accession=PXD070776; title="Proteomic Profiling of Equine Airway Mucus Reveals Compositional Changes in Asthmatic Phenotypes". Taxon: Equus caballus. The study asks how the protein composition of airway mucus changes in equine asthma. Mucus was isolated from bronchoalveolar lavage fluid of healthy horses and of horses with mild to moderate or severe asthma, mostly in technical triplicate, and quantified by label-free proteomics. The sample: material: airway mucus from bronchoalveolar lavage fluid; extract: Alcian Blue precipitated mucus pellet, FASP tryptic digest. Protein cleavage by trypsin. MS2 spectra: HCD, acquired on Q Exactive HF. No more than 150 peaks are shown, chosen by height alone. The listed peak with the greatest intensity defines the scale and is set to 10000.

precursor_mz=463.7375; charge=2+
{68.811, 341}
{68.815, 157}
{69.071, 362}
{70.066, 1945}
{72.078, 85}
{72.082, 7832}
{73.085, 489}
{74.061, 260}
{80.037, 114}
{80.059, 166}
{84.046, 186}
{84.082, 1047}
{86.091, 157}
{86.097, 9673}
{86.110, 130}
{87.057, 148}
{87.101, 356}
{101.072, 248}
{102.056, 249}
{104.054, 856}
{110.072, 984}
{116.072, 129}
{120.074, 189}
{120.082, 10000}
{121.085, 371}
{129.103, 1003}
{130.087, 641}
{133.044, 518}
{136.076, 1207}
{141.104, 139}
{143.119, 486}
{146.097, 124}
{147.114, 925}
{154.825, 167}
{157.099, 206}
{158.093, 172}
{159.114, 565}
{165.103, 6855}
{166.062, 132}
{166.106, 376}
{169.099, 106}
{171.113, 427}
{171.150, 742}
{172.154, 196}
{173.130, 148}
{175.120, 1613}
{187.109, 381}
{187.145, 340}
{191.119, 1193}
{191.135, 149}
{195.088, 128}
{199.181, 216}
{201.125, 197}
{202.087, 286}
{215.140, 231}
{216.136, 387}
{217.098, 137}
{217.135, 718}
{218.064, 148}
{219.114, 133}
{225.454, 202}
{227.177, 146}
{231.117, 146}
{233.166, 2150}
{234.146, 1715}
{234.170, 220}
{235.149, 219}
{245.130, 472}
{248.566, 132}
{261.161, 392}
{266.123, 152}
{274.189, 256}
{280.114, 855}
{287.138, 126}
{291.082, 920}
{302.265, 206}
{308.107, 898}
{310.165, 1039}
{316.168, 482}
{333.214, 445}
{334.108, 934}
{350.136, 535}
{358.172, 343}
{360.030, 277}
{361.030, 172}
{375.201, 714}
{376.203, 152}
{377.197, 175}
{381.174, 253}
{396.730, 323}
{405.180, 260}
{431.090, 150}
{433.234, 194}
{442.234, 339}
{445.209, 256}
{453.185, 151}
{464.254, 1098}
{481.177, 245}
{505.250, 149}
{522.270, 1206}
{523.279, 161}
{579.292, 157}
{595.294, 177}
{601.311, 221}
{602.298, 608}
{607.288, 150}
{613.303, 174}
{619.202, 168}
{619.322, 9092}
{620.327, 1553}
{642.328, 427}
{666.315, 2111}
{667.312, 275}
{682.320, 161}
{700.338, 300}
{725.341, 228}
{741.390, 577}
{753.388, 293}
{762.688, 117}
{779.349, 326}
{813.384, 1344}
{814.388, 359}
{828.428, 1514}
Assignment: IFSDMVSK (high)
Elemental formula: C41H67N9O13S
Calculated monoisotopic mass: 925.4579 Da
Precursor mass error: +2.7 ppm
Explained intensity: 47%
Cleavages seen: 5 of 7
Source protein: Transferrin receptor protein 1 (TFRC, Q2V905)
Protein positions: 439-446
Protein's organism: Equus caballus
Residues whose order the peaks leave open: S3-M5
Fragment assignments: 147.114 (y1), 234.146 (y2), 333.214 (y3), 666.315 (y6), 813.384 (y7), 261.161 (b2), 129.103 (y1-H2O), 130.087 (y1-NH3), 216.136 (y2-H2O), 445.209 (b4-H2O), 233.166 (a2), 159.114 (VS-CO internal), 169.099 (VS-H2O internal), 187.109 (VS internal), 231.117 (MV internal), 334.108 (SDM internal), 350.136 (FSD internal), 481.177 (FSDM internal), 72.082 (Imm-V), 84.082 (Imm-K-NH3), 86.097 (Imm-L/I), 104.054 (Imm-M), 120.082 (Imm-F), 73.085 (Imm-V M+1), 87.101 (Imm-L/I M+1), 121.085 (Imm-F M+1), 234.170 (a2 M+1), 235.149 (y2 M+1), 667.312 (y6 M+1), 814.388 (y7 M+1)
Likely also present: FC[Carbamidomethyl]PFAER, 2+, precursor 463.72. Ions: 175.120 (y1), 308.107 (b2), 375.201 (y3), 522.270 (y4), 619.322 (y5), 779.349 (y6)